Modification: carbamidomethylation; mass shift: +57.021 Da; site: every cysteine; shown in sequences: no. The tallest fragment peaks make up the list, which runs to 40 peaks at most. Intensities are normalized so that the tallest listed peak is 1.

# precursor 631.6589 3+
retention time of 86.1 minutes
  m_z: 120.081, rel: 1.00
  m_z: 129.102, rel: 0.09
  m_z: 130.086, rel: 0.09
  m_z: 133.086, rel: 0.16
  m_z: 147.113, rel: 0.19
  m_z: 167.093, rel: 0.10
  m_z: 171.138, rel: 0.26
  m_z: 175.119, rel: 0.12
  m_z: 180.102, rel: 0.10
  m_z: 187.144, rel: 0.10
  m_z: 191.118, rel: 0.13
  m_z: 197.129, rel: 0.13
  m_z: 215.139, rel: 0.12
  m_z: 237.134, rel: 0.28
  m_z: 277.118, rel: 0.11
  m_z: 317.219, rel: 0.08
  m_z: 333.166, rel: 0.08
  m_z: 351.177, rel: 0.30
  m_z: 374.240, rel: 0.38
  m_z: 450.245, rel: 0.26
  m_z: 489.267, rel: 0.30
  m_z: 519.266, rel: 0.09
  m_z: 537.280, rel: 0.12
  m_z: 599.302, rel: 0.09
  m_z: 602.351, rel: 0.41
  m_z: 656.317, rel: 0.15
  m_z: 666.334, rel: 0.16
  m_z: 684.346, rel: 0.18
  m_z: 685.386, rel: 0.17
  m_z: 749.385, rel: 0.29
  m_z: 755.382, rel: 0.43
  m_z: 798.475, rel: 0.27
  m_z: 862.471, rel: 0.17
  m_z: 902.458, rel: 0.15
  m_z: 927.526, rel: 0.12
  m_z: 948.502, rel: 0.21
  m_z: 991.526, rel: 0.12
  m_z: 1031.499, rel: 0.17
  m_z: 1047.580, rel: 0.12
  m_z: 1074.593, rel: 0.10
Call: VHNVSFAFELM[+15.9949]LDGGLK
Estimated probability: 99%
Mods: oxidation on M11
Formula: C86H133N21O25S
Theoretical neutral mass: 1891.9502 Da
Precursor mass error: +2.5 ppm
Share of listed intensity explained: 73%
Protein's organism: Homo sapiens
Observed mass: 1891.955 Da
Order taken from the database: V1-H2, G15-L16
Peak annotations: 120.081 is F immonium, 129.102 is y1-18, 130.086 is y1-17, 147.113 is y1, 237.134 is b2, 277.118 is internal-FE, 317.219 is y3, 333.166 is b3-18, 351.177 is b3, 374.240 is y4, 450.245 is b4, 489.267 is y5, 519.266 is b5-18, 537.280 is b5, 602.351 is y6, 666.334 is b6-18, 684.346 is b6, 685.386 is y7-64, 749.385 is y7, 755.382 is b7, 798.475 is y8-64, 862.471 is y8, 902.458 is b8, 1031.499 is b9

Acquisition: Organism: Homo sapiens. For digestion, trypsin was used. The data were collected using HCD fragmentation.